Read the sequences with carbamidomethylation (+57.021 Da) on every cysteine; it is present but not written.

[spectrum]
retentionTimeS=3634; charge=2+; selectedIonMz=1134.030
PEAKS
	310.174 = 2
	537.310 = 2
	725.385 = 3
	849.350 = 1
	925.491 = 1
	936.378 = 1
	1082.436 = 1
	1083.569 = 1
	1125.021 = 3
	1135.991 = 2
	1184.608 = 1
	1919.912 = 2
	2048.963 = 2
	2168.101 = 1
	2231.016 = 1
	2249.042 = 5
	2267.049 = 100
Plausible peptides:
#1 FAENDGSQSFTTGSLSTGAVYK (90%)
Mods: none | Elemental formula: C98H147N25O37 | Backbone bonds with an ion: 10 of 21 | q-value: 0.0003
Explained peaks: [(2267.049, "prec"), (1125.021, "prec-H2O 2+"), (725.385, "y7"), (537.310, "y5"), (1919.912, "y19"), (310.174, "y2"), (2048.963, "y20"), (849.350, "b8"), (1184.608, "y12"), (925.491, "y9"), (1083.569, "y11"), (936.378, "b9")]

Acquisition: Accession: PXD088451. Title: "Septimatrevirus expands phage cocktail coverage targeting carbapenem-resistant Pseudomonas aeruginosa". Cleaved with trypsin. Source instrument: timsTOF HT.